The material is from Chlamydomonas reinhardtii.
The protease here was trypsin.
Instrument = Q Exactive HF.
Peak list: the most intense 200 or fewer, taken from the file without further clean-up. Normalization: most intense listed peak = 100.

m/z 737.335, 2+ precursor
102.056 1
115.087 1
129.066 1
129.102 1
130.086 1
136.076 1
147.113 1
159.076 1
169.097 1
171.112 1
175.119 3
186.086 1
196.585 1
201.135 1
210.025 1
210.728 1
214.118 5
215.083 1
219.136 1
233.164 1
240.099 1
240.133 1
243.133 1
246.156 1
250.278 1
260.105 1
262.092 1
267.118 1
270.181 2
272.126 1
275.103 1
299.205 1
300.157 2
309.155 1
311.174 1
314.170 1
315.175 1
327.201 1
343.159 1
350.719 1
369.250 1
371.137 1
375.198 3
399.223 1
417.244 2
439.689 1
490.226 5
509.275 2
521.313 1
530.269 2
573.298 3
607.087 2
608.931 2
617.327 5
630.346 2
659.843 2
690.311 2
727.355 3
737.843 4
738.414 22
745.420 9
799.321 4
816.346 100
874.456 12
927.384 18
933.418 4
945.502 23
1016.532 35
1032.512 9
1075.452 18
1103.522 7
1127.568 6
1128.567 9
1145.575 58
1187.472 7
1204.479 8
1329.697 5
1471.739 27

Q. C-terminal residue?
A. That is arginine (R).

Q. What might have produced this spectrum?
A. VGLEMQPNDDEAR (confident, 99%)

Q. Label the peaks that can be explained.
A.
- 175.119: y1
- 246.156: y2
- 375.198: y3
- 490.226: y4
- 816.346: y7
- 1075.452: y9
- 1204.479: y10
- 270.181: b3
- 399.223: b4
- 530.269: b5
- 799.321: y7-NH3
- 927.384: y8-NH3
- 1187.472: y10-NH3
- 129.102: a2
- 171.112: internal GL
- 243.133: internal LE
- 260.105: internal MQ
- 300.157: internal GLE
- 102.056: imm(E)
Probable co-eluting peptide: AAAIEAAEKAELER, charge 2, m/z 736.39; its peaks: b3 214.118, b4 327.201, y3 417.244, y5 617.327, y6 745.420, y8 945.502, y9 1016.532, y10 1145.575, y12 1329.697